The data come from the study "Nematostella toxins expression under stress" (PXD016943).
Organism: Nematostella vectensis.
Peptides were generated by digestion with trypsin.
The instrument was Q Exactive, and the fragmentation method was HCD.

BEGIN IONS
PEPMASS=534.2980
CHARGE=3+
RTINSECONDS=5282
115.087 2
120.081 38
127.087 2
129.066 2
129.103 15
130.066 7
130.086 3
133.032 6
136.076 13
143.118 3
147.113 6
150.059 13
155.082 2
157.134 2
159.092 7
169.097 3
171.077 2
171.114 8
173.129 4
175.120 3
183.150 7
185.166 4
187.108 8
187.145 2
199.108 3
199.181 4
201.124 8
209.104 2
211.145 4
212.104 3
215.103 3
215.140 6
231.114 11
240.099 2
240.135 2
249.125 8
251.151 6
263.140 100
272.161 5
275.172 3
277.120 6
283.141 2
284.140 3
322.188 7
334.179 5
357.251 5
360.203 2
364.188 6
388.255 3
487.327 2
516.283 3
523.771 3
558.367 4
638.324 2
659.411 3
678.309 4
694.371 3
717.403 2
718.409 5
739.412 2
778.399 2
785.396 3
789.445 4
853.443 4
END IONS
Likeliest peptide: QQLEKEWTAVLGAK
Estimated confidence: very likely, 90%
Mods: none
Monoisotopic mass: 1599.8621 Da
Precursor error: +6.3 ppm
Bond coverage: 6 of 13
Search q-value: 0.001
Peak labels:
m/z 129.10: y1-H2O
m/z 201.12: y2-NH3
m/z 159.09: imm(W)
m/z 147.11: y1
m/z 558.37: y6
m/z 388.26: y4
m/z 275.17: y3
m/z 659.41: y7
m/z 130.09: y1-NH3
m/z 487.33: y5
m/z 240.10: b2-NH3